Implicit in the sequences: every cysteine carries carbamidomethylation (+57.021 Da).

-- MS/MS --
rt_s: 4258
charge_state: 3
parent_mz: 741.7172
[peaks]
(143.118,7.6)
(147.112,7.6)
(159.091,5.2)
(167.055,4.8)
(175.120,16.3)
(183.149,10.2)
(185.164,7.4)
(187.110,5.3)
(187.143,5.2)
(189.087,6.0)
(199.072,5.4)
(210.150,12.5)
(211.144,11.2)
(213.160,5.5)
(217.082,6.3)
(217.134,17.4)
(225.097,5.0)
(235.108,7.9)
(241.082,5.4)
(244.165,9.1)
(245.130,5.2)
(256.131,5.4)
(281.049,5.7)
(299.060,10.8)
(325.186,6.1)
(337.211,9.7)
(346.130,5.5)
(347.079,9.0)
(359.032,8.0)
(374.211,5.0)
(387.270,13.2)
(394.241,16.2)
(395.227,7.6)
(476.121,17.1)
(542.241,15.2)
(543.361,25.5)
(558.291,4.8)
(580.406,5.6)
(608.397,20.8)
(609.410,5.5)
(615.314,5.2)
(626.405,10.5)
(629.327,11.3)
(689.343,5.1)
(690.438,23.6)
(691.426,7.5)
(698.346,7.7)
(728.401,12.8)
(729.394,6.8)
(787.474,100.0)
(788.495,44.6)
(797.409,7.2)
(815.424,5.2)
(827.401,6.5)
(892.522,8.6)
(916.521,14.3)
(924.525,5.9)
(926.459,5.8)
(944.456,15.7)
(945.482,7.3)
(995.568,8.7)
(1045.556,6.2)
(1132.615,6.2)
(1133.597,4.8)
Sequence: APSPLYSVEFSEEPFGVIVR, 99%
Mods: none; Elemental formula: C104H155N23O31; Precursor error: +1.7 ppm; Share of listed intensity explained: 56%; Cleavages seen: 12 of 19; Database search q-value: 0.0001; From protein: Lysosomal alpha-glucosidase (GAA, P10253); Position in protein: 204-223; Observed mass: 2222.130 Da; Residues the ladder does not order: A1-S3, P4-Y6, S7-V8, G16-V17, I18-V19
Fragment assignments:
175.120 y_1
183.149 int(PL-CO)
185.164 int(VI-CO)
189.087 int(SE-CO)
199.072 int(SE-H2O)
211.144 int(PL)
213.160 int(VI)
217.082 int(SE)
217.134 int(PF-CO)
235.108 int(FS)
245.130 int(PF)
256.131 b_3
337.211 y_6-NH3++
387.270 y_3
394.241 y_7++
395.227 int(PSPL)
543.361 y_5
558.291 y_10-NH3++
629.327 b_6
689.343 int(PLYSVE)
690.438 y_6
698.346 b_7-H2O
787.474 y_7
797.409 b_8-H2O
815.424 b_8
916.521 y_8
926.459 b_9-H2O
944.456 b_9
1045.556 y_9
1132.615 y_10

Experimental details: Organism of origin: Homo sapiens. The study compares the proteome of whole ejaculate with the proteomes of seminal plasma and spermatozoa separated from the same ejaculate. The aim is to judge whether ejaculate can serve as a simple specimen for protein markers of male fertility. Semen came from three healthy normozoospermic fertile donors; each fraction was measured by label-free shotgun proteomics with technical replicate injections. Digest: trypsin. Instrument of acquisition: Q Exactive HF.